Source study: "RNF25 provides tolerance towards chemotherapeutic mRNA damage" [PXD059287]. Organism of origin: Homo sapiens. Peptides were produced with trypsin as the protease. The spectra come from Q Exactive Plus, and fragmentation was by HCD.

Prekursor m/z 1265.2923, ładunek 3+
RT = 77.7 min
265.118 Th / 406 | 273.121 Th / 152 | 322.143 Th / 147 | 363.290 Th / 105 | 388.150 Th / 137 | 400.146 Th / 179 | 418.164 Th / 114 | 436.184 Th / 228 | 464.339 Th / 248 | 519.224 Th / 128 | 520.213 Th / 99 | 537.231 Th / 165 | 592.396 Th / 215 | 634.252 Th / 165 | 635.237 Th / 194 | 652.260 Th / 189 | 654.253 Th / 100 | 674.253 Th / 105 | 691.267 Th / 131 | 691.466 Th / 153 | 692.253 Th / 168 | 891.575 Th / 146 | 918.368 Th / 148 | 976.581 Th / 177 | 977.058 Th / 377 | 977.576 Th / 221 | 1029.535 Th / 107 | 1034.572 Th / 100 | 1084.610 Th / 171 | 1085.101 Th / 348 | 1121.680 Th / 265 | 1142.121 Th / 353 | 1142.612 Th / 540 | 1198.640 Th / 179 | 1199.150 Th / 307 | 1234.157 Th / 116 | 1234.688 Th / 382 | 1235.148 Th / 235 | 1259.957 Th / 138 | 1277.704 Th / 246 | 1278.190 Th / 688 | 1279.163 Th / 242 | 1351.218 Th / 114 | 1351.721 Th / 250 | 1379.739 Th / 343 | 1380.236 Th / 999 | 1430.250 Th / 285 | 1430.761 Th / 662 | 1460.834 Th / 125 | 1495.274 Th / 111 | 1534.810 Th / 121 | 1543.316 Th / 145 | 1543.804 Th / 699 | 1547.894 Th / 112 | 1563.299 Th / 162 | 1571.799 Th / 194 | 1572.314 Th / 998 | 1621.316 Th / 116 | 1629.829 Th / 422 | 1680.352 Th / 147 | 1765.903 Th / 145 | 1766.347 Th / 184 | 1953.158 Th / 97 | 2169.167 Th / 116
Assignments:
  363.290 y3+ +LVK(+4.03)
  464.339 y4+ +T
  592.396 y5+ +Q
  691.466 y6+ +V
  891.575 y8+ +SL
  1121.680 y10+ +TE
  1084.610 y20++
  1142.121 y21++ +D
  1198.640 y22++ +I
  1234.157 y23++ +A
  1277.704 y24++ +S
  1351.218 y25++ +F
  1379.739 y26++ +G
  1430.250 y27++ +T
  1543.316 y29++ +PE
  1571.799 y30++ +G
  265.118 b2+ +TY
  322.143 b3+ +G
  436.184 b4+ +N
  537.231 b5+ +T
  652.260 b6+ +D
  1534.810 y29-NH3++
  1563.299 y30-NH3++
  418.164 b4-H2O+
  519.224 b5-H2O+
  520.213 b5-NH3+
  634.252 b6-H2O+
  635.237 b6-NH3+
  691.267 b7-H2O+
  692.253 b7-NH3+
  273.121 int GNT
  388.150 int GNTD
  1199.150 y22++ 13C
  1351.721 y25++ 13C
  1380.236 y26++ 13C
  1430.761 y27++ 13C
Peptide candidates:
* TYGNTDGPETGFSAIDTDER(+6.02)NSGPALTESLVQTLVK(+4.03), probability 99%
Formula: C155[13C]6H251[2H]4N43O62
Precursor mass error: -0.6 ppm
Intensity explained: 53%
From protein: Cyclin-dependent kinase 12 (CDK12, Q9NYV4)
Location: 1337-1372
Residues the ladder does not order: T1-Y2, P8-E9, T17-L26, T27-E28, S29-L30, L34-K36